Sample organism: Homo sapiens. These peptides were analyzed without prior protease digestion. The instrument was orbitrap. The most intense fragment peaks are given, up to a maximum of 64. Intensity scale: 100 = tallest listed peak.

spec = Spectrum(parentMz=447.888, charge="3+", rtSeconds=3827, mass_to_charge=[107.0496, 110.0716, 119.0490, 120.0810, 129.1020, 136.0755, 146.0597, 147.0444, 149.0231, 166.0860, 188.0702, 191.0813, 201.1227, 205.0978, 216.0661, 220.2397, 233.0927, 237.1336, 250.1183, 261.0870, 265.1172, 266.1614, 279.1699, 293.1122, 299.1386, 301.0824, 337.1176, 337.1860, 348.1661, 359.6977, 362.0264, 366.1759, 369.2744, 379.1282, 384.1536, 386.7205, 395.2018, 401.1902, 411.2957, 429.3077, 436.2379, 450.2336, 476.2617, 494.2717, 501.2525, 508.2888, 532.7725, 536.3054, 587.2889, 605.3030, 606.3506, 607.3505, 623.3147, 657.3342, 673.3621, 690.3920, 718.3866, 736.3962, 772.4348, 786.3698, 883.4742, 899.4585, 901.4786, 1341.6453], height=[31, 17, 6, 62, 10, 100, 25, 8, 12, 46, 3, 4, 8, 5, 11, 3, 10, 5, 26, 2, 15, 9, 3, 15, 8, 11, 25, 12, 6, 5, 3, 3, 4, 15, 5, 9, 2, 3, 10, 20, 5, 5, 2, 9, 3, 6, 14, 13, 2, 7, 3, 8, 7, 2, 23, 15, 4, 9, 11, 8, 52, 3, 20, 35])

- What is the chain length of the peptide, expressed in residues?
  The peptide is 10 residues long.

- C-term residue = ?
  F = phenylalanine.

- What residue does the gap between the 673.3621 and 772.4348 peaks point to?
  The interval measures 99.0727 and matches valine (V), residue mass 99.0684.

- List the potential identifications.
  NYYEVHKELF (very strong)

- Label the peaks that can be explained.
  110.0716: imm. H
120.0810: imm. F
136.0755: imm. Y
166.0860: y_1
237.1336: VH internal
250.1183: a_2
261.0870: b_2-NH3
265.1172: YE-CO internal
266.1614: HK internal
279.1699: y_2
293.1122: YE internal
337.1860: y_5 2+
348.1661: EVH-H2O internal
366.1759: EVH internal
386.7205: y_6 2+
395.2018: HKE internal
494.2717: EVHK internal
508.2888: HKEL internal
532.7725: y_8 2+
536.3054: y_4
605.3030: y_9-H2O 2+
673.3621: y_5
772.4348: y_6
901.4786: y_7
1341.6453: precursor

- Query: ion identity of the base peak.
  The peak at m/z 136.0755 is imm. Y: the immonium ion of tyrosine.

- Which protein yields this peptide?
  Protein regulator of cytokinesis 1 (PRC1, O43663), residues 343 to 352.

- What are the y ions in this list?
  y1, y2, y4, y5, y6, y7 and y8.

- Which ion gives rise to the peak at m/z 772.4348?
  m/z 772.4348 is labelled y_6, which refers to the last 6 residues (VHKELF), charge 1+.